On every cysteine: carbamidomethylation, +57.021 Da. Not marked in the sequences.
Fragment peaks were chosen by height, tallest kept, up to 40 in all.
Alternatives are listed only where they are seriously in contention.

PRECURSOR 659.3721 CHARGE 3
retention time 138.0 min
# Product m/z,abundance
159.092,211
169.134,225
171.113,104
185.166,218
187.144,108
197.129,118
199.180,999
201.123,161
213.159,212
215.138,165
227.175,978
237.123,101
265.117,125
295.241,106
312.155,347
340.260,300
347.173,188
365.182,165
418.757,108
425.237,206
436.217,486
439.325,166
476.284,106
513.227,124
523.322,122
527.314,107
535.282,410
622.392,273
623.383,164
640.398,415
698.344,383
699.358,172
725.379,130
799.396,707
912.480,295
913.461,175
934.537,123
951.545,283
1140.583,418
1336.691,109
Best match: LLIVSNPVDILTYMAWK 90%
Precursor mass error: +4.7 ppm
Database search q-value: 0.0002
Source protein: L-lactate dehydrogenase (A0A8C2LVH1)
Protein positions: 115-131
Species: Cricetulus griseus
Observed mass: 1975.094 Da
Order not fixed by the main ion series: S5-N6, P7-V8, Y13-K17
What each peak is:
698.344  y5
799.396  y6
912.480  y7
1140.583  y9
1336.691  y11
227.175  b2
340.260  b3
439.325  b4
640.398  b6
951.545  b9
622.392  b6-18
623.383  b6-17
934.537  b9-17
199.180  a2
169.134  PV-28 internal
185.166  IV-28 internal
187.144  LT-28 internal
197.129  PV internal
213.159  IV internal
215.138  LT internal
237.123  TY-28 internal
265.117  TY internal
312.155  PVD internal
425.237  PVDI internal
159.092  imm W

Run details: This one is from Cricetulus griseus. Recorded for this sample: strain: CHO-K1 (monoclonal antibody producing); material: cells; medium: SFM-II; treatment: temperature shift to 31 °C. Cleavage enzyme: trypsin. Which instrument and fragmentation? Orbitrap Eclipse and HCD.